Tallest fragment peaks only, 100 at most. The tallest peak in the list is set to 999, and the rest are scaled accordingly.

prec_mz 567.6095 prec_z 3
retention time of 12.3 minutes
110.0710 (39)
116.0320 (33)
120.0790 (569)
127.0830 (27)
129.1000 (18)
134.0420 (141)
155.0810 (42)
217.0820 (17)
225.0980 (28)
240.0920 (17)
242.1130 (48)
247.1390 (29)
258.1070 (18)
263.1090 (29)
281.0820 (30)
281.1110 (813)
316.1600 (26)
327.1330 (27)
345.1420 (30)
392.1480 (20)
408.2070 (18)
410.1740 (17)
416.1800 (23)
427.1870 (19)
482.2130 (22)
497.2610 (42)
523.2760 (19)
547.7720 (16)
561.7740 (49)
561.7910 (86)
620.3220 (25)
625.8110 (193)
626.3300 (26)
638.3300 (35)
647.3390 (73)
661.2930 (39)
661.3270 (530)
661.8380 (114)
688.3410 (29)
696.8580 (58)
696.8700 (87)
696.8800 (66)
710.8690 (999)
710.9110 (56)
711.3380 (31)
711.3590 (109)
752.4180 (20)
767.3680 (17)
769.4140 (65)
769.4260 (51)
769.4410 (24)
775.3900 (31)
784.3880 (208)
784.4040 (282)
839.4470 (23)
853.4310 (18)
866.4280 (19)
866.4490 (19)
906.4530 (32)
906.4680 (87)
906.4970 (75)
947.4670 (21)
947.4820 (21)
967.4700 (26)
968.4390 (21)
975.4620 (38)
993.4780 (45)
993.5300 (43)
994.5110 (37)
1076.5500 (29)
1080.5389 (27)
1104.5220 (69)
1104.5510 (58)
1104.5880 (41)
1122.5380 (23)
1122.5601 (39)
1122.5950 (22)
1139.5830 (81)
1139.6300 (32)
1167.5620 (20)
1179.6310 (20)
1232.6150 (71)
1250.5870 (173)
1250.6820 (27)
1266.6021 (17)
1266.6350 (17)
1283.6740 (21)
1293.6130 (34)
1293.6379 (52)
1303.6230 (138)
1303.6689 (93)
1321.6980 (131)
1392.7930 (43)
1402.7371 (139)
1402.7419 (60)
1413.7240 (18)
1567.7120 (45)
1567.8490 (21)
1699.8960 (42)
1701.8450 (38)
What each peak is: 134.04 is y1, 281.11 is y2, 1402.74 is y12, 155.08 is b2, 242.11 is b3, 427.19 is b5, 769.43 is b8, 906.47 is b9, 993.53 is b10, 497.26 is b10 2+, 1122.56 is b11, 561.77 is b11 2+, 1250.59 is b12, 625.81 is b12 2+, 1321.70 is b13, 661.33 is b13 2+, 710.87 is b14 2+, 1567.85 is b15, 784.40 is b15 2+, 116.03 is y1-H2O, 263.11 is y2-H2O, 410.17 is b5-NH3, 638.33 is b7-H2O, 752.42 is b8-NH3, 975.46 is b10-H2O, 1104.55 is b11-H2O, 1232.62 is b12-H2O, 1303.62 is b13-H2O, 775.39 is b15-H2O 2+, 127.08 is a2, 217.08 is int(SE), 225.10 is int(HS), 258.11 is int(EQ), 327.13 is int(SEQ-H2O), 345.14 is int(SEQ), 416.18 is int(SEQA), 110.07 is imm. H, 120.08 is imm. F, 661.84 is b13 2+ iso1, 711.36 is b14 2+ iso1
Putative peptide: GPSGQKTIHSEQAVFD, probable, 90%
Mods: none
Elemental formula: C73H113N21O26
Calculated mass: 1699.8166 Da
Mass error: -5.8 ppm
Intensity explained: 70%
Bonds covered: 12 of 15
Organism: Homo sapiens
Observed mass: 1699.807 Da
Order not shown by the fragments: G1-P2, K6-I8

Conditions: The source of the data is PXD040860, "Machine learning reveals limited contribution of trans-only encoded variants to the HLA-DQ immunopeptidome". Species: Homo sapiens. Conditions of this sample: run type: fraction series; strain: IHW09093; material: HLA-homozygous B lymphoblastoid cells; medium: RPMI with 15% fetal bovine serum and sodium pyruvate; extract: HLA-DQ-bound peptides (SPVL3 antibody affinity eluate); fraction: RP-HPLC fraction 18. Data were acquired on peptides that had not been treated with a protease. The spectra were recorded on TripleTOF 5600.